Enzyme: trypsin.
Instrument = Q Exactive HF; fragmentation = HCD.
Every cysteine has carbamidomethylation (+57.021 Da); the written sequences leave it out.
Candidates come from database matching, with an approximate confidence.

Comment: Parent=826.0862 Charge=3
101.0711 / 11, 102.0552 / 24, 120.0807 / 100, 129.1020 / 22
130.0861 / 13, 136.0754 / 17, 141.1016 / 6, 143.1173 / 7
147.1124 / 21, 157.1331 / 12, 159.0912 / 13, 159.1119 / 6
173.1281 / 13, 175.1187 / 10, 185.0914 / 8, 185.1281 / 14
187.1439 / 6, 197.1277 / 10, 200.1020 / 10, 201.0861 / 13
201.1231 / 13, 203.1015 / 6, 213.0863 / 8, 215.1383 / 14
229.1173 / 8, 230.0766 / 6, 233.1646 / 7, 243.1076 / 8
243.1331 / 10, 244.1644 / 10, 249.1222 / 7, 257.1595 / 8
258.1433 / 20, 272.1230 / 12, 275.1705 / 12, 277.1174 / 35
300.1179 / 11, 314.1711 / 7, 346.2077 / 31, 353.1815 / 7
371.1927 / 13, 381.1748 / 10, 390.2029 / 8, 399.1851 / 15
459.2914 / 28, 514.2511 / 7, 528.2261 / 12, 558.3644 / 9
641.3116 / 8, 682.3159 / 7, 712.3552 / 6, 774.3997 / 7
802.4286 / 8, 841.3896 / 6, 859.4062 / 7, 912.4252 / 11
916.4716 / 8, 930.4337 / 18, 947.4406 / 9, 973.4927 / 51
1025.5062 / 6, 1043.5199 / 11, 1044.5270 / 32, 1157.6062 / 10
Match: ETSVEIAEAIFELAGNDEVLAQK (prob. 0.99)
Calculated mass: 2475.2381 Da
Matched intensity: 83%
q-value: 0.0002
Measured neutral mass: 2475.237 Da
Order not fixed by the main ion series: E1-E8, F11-E12, D17-E18
Fragment matches: 101.0711 -> imm Q, 102.0552 -> a1, 120.0807 -> imm F, 129.1020 -> y1-H2O, 130.0861 -> y1-NH3, 147.1124 -> y1, 157.1331 -> IA-CO internal, 185.1281 -> IA internal, 200.1020 -> AQ internal, 201.0861 -> AE internal, 201.1231 -> VE-CO internal, 203.1015 -> a2, 213.0863 -> b2-H2O, 215.1383 -> EI-CO internal, 229.1173 -> VE internal, 230.0766 -> ND internal, 243.1076 -> AGN internal, 243.1331 -> EI internal, 249.1222 -> FE-CO internal, 257.1595 -> y2-H2O, 258.1433 -> y2-NH3, 272.1230 -> AEA internal, 275.1705 -> y2, 277.1174 -> FE internal, 300.1179 -> b3-H2O, 314.1711 -> EIA internal, 346.2077 -> y3, 371.1927 -> ELAG internal, 390.2029 -> IFE internal, 399.1851 -> b4-H2O, 459.2914 -> y4, 514.2511 -> y10-NH3++, 528.2261 -> b5-H2O, 558.3644 -> y5, 641.3116 -> b6-H2O, 712.3552 -> b7-H2O, 802.4286 -> y7, 841.3896 -> b8-H2O, 859.4062 -> b8, 912.4252 -> b9-H2O, 916.4716 -> y8, 930.4337 -> b9, 973.4927 -> y9, 1025.5062 -> b10-H2O, 1043.5199 -> b10, 1044.5270 -> y10, 1157.6062 -> y11